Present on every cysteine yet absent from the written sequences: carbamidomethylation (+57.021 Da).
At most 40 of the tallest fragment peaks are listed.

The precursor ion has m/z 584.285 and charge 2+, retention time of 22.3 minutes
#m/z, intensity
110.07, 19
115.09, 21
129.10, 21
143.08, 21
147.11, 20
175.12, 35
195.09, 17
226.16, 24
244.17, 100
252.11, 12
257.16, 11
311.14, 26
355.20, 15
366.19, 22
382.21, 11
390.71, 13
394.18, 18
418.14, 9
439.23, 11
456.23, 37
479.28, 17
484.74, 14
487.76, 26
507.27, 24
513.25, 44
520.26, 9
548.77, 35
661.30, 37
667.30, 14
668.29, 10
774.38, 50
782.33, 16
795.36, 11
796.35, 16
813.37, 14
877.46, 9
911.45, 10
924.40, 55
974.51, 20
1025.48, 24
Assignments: imm H at 110.07, a2+ at 115.09, y1-H2O+ at 129.10, b2+ at 143.08, y1+ at 147.11, int GH at 195.09, y2-H2O+ at 226.16, y2+ at 244.17, int GGH at 252.11, y3-H2O+ at 355.20, a5+ at 366.19, b5+ at 394.18, int CQQ[+0.9840] at 418.14, y7++ at 456.23, a6+ at 479.28, y8++ at 484.74, b6+ at 507.27, y9++ at 513.25, y10++ at 548.77, y5+ at 661.30, b7+ at 667.30, y6+ at 774.38, b8+ at 795.36, y7+ at 911.45, b9+ at 924.40, y9+ at 1025.48
Leading candidate: AAGGHLCQQ[+0.9840]PK (0.70); AAGGHLCQ[+0.9840]QPK (0.25)
Protein match: Mucin-5B (MUC5B, Q9HC84) | Species: Homo sapiens

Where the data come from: The sample analysed here came from Homo sapiens. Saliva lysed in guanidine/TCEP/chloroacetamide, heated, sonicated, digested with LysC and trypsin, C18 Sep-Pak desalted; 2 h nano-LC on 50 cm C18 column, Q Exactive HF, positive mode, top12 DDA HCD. Recorded for this sample: material: stimulated saliva; extract: LysC and trypsin digest; method: nano-LC C18 reversed phase, Q Exactive HF, top12 DDA HCD. Digestion: trypsin. Fragmented by HCD.